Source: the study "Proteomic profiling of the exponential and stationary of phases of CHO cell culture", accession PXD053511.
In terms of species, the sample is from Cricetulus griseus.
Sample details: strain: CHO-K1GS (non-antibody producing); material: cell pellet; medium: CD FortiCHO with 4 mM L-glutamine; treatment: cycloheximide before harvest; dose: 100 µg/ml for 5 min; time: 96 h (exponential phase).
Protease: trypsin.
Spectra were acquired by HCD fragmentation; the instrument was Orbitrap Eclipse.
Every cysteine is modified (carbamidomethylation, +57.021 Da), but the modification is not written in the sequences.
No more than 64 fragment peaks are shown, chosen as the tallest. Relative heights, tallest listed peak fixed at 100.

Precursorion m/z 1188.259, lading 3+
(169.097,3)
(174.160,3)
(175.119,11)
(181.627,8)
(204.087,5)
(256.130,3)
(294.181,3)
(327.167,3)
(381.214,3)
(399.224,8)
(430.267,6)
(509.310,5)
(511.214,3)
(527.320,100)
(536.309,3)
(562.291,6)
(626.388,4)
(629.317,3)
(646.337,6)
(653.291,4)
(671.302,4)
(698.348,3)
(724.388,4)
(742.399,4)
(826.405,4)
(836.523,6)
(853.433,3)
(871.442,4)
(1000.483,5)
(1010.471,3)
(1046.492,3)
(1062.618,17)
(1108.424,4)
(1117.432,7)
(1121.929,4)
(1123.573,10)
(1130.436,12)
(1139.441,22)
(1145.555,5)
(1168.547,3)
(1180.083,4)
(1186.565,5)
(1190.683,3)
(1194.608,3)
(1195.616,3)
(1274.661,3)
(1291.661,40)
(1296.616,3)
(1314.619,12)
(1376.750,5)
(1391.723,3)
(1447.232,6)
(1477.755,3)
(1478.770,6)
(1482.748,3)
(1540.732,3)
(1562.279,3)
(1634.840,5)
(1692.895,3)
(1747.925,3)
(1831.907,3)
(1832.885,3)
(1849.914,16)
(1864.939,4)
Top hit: GDTPASAASTGEAQIISAAGDTLSVPAPTVQHEDAVK
Confidence: tentative
Measured neutral mass: 3561.755 Da
Fragment assignments:
y(12) 1291.661
y(10) 1123.573
y(10) 2+ 562.291
y(14) 13C 1478.770
y(12) 2+ 646.337
b(8) 671.302
y(7) 826.405
b(8)-H2O 653.291
y(14) 1477.755
b(6)-H2O 511.214
y(11) 13C 1195.616
b(17)-NH3 1540.732
y(6) 698.348
y(11) 1194.608